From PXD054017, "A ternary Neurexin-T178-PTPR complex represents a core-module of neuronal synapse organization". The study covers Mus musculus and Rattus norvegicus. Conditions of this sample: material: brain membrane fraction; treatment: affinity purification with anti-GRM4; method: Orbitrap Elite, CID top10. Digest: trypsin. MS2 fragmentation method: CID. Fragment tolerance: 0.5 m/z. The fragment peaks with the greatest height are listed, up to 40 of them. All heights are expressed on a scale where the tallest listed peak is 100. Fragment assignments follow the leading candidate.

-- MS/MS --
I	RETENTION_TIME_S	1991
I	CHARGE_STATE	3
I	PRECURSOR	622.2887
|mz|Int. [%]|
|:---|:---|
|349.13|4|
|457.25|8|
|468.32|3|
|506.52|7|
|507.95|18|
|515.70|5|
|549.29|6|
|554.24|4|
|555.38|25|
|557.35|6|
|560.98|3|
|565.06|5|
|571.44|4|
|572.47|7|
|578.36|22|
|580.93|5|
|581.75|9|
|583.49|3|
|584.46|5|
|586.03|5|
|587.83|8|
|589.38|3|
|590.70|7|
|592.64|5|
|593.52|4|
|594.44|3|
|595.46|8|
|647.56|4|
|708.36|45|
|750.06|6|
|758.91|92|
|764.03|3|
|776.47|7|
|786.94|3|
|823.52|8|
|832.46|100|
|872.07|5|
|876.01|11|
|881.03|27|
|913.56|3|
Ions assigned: 776.47: y7 | 913.56: y8 | 457.25: y8(2+) | 507.95: y9(2+) | 557.35: y10(2+) | 708.36: y12(2+) | 758.91: y13(2+) | 832.46: y14(2+) | 555.38: y14(3+) | 876.01: y15(2+) | 349.13: b3 | 578.36: y15-18(3+) | 823.52: y14-18(2+) or a7
Candidates, best first:
  NSFTC(pam)QVTHEGNTVEK, 70%